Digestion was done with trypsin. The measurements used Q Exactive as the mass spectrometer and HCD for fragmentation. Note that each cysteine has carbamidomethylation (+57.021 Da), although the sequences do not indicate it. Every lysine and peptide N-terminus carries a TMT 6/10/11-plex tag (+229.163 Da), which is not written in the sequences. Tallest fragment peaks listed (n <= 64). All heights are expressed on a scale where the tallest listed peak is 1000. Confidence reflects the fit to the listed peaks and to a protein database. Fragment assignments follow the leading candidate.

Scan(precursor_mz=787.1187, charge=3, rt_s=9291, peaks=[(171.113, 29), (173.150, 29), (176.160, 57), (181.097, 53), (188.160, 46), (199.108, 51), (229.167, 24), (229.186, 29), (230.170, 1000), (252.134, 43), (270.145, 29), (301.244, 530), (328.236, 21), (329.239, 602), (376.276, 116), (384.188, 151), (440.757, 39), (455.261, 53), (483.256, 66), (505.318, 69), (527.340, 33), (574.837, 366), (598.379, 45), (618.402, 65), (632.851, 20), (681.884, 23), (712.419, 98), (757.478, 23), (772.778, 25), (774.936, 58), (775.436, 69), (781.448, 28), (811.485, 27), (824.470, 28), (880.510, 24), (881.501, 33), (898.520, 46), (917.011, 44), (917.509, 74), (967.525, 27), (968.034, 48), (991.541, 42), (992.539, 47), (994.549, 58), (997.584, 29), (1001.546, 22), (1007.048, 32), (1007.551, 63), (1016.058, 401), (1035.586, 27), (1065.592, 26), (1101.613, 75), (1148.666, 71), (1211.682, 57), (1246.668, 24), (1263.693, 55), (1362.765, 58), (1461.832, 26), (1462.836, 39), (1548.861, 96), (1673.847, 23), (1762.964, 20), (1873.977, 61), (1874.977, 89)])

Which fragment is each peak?
intact tag = 230.170, b1+ = 329.239, a1+ = 301.244, y16++ = 1016.058, y7++ = 574.837, PTAN internal = 384.188, y1+ = 376.276, b5+ = 712.419, y11+ = 1548.861, y5-NH3+ = 917.509, y7+ = 1148.666, y11++ 13C = 775.436, y2+ = 505.318, PTANV internal = 483.256, y3+ = 618.402, y16-NH3++ = 1007.551, y9+ = 1362.765, y11++ = 774.936, b10+ = 1211.682, y8+ = 1263.693, PT-H2O internal = 181.097, PT internal = 199.108, y15++ 13C = 968.034, b16++ = 992.539, b7+ = 898.520, b4+ = 598.379, y14++ = 917.011, PTA-H2O internal = 252.134, y10+ 13C = 1462.836, b3+ = 527.340, y16-H2O++ = 1007.048, PTA internal = 270.145, PT-CO internal = 171.113, b8+ = 997.584, y12++ = 824.470, precursor-NH3+++ = 781.448, b6+ = 811.485, y15++ = 967.525, y6+ = 1035.586, y10+ = 1461.832, b7-H2O+ = 880.510, y8-NH3+ = 1246.668, y4-NH3+ = 757.478, y9++ = 681.884

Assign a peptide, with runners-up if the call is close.
1. VPTANVSVVDLTCRLEK (very high)

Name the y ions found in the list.
y1, y2, y3, y6, y7, y8, y9, y10, y11, y12, y14, y15 and y16.

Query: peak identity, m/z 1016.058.
The m/z 1016.058 peak is y16++, meaning the last 16 residues (PTANVSVVDLTCRLEK), charge 2+.